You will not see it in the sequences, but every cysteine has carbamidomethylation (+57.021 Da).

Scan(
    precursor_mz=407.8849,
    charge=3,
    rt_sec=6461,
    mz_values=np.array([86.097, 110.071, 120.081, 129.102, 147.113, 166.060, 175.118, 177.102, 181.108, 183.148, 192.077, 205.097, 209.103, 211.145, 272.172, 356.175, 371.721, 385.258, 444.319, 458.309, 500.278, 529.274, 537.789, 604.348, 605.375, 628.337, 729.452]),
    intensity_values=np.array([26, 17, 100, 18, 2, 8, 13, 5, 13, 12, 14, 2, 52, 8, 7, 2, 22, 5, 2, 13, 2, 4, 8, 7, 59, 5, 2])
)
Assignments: 86.097: Imm-L/I; 120.081: Imm-F; 175.118: y1; 177.102: a2; 183.148: int LP-CO; 205.097: b2; 211.145: int LP; 272.172: y2; 385.258: y3; 500.278: y4; 529.274: y9-NH3++; 537.789: y9++; 628.337: y5
Assignment: FGFNKQDLPR
Confidence: 0.99
Other possibilities: none
Molecular formula: C56H84N16O15
Theoretical neutral mass: 1220.6302 Da
Error: +2.2 ppm
Explained intensity: 46%
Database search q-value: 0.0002
Source protein: Penicillin-binding protein 1A (mrcA, Q88CU6)
Protein positions: 545-554
Order not shown by the fragments: F3-K5

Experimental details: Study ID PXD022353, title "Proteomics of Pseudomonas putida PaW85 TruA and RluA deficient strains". Source species: Pseudomonas putida KT2440. The sample: strain: PaW85 (KT2440 isogenic); material: whole cells; genotype: wild type; medium: M9 glucose + casamino acids; time: mid-log phase. Peptides were produced with trypsin as the protease. Note that the instrument was LTQ Orbitrap XL.